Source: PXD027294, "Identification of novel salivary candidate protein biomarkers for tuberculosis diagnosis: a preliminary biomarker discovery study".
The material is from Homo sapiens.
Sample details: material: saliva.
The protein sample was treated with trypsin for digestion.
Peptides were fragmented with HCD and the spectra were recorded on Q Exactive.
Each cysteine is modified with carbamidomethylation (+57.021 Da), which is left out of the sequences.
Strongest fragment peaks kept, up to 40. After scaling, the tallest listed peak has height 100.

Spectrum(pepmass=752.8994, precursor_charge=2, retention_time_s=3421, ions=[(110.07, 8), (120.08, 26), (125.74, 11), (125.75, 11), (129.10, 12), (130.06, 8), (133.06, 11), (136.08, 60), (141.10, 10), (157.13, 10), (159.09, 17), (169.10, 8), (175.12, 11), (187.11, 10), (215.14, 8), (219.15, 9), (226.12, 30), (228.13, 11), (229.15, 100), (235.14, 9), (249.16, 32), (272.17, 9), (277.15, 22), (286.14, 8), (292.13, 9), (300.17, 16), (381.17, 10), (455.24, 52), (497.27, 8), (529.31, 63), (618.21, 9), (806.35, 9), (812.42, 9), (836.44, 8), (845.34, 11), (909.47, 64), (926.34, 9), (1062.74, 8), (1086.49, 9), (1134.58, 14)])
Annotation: 175.12 y1, 529.31 y5, 812.42 y8, 909.47 y9, 455.24 y9 2+, 1134.58 y11, 300.17 b2, 272.17 a2, 381.17 PPAD internal, 159.09 imm W
Best candidate: LWAPQPPADPGSLR (90%)
Mods: none | Calculated mass: 1503.7834 Da | Explained intensity: 35% | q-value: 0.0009 | Source protein: CD177 antigen (CD177, Q8N6Q3) | Residues: 119-132 | Neutral mass: 1503.784 Da | Termini: one end was not made by the enzyme